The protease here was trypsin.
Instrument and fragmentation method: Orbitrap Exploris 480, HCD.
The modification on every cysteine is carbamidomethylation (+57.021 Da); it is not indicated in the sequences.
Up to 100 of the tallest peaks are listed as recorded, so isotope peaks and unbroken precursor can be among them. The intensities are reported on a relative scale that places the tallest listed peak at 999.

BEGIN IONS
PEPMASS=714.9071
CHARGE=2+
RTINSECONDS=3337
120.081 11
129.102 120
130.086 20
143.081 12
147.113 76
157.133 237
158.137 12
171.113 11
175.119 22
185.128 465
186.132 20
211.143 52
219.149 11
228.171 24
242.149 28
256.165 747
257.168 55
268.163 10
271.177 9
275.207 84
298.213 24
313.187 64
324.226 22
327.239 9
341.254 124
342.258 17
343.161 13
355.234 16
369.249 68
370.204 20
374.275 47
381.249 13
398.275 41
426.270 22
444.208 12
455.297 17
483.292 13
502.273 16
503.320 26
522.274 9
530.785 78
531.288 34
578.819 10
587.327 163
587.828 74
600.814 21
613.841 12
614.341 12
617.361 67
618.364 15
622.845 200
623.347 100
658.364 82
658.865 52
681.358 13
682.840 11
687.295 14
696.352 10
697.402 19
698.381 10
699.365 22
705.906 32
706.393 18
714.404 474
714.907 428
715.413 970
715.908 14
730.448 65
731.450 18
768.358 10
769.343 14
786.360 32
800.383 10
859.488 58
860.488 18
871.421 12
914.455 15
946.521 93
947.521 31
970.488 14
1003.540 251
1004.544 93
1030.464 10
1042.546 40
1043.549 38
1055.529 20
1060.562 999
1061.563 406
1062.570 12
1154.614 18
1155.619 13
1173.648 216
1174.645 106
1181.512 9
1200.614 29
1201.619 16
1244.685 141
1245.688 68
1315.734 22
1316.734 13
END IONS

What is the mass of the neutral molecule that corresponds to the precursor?
The expression (m/z − 1.00728) × 2 evaluates to 1427.800 Da.

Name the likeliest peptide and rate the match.
- LAALGGSEINEVKK (almost certain, 99%)

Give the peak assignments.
[(147.113, "y1"), (275.207, "y2"), (374.275, "y3"), (503.320, "y4"), (617.361, "y5"), (730.448, "y6"), (859.488, "y7"), (946.521, "y8"), (1003.540, "y9"), (502.273, "y9++"), (1060.562, "y10"), (530.785, "y10++"), (1173.648, "y11"), (587.327, "y11++"), (1244.685, "y12"), (622.845, "y12++"), (658.364, "y13++"), (185.128, "b2"), (256.165, "b3"), (369.249, "b4"), (426.270, "b5"), (483.292, "b6"), (699.365, "b8"), (1055.529, "b11"), (1154.614, "b12"), (129.102, "y1-H2O"), (130.086, "y1-NH3"), (1042.546, "y10-H2O"), (522.274, "y10-NH3++"), (578.819, "y11-NH3++"), (613.841, "y12-H2O++"), (681.358, "b8-H2O"), (157.133, "a2"), (228.171, "a3"), (341.254, "a4"), (398.275, "a5"), (455.297, "a6"), (705.906, "precursor-H2O++"), (706.393, "precursor-NH3++"), (714.907, "precursor++"), (143.081, "int. AA"), (171.113, "int. LG"), (242.149, "int. ALG"), (313.187, "int. AALG"), (343.161, "int. NEV"), (444.208, "int. SEIN"), (158.137, "a2 13C"), (186.132, "b2 13C"), (257.168, "b3 13C"), (342.258, "a4 13C"), (531.288, "y10++ 13C"), (587.828, "y11++ 13C"), (614.341, "y12-H2O++ 13C"), (618.364, "y5 13C"), (623.347, "y12++ 13C"), (658.865, "y13++ 13C"), (731.450, "y6 13C"), (860.488, "y7 13C"), (947.521, "y8 13C"), (1004.544, "y9 13C"), (1043.549, "y10-H2O 13C"), (1061.563, "y10 13C"), (1062.570, "y10 13C2"), (1155.619, "b12 13C"), (1174.645, "y11 13C"), (1245.688, "y12 13C")]